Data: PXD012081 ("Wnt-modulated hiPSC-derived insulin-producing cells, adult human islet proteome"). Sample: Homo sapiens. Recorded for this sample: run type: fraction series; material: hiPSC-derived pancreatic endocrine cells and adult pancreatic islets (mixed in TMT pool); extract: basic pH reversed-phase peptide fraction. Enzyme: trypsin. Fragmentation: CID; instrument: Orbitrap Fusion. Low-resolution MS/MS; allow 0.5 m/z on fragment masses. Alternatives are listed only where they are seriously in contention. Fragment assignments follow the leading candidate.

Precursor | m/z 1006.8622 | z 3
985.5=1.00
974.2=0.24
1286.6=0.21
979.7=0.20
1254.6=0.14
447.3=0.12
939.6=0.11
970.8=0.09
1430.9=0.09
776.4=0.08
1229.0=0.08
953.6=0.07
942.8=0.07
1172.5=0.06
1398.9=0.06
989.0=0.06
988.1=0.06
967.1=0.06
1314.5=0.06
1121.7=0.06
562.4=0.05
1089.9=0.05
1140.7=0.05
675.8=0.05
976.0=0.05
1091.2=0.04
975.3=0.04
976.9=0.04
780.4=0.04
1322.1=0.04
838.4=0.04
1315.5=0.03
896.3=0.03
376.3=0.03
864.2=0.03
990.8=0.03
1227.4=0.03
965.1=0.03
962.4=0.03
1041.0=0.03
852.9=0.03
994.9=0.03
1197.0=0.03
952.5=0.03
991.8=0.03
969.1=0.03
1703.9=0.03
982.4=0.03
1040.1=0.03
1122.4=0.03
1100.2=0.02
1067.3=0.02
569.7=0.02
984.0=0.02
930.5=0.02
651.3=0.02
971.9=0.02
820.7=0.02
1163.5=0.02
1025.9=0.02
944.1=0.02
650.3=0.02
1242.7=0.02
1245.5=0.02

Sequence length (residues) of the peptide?
Residue count: 23.

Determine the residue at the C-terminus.
Lysine, i.e. K.

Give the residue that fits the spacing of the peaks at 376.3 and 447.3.
Between the peaks lies a gap of 71.0, matching alanine (A), for which the residue mass is 71.0.

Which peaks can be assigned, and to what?
y1 (376.3), y2 (447.3), y3 (562.4), y5 (776.4), y6 (939.6), y9 (1314.5), y13 (1703.9), y20(2+) (1242.7), b20(2+) (1229.0), b21(2+) (1286.6), b22(2+) (1322.1), b7-H2O (970.8), b7-H2O 13C (971.9), y9 13C (1315.5)

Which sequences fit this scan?
(tmt)-GM(ox)TRPLSTLISSSQSC(cam)QYTLDAK(tmt)
Confidence in the match: 99%

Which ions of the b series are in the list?
b20, b21 and b22.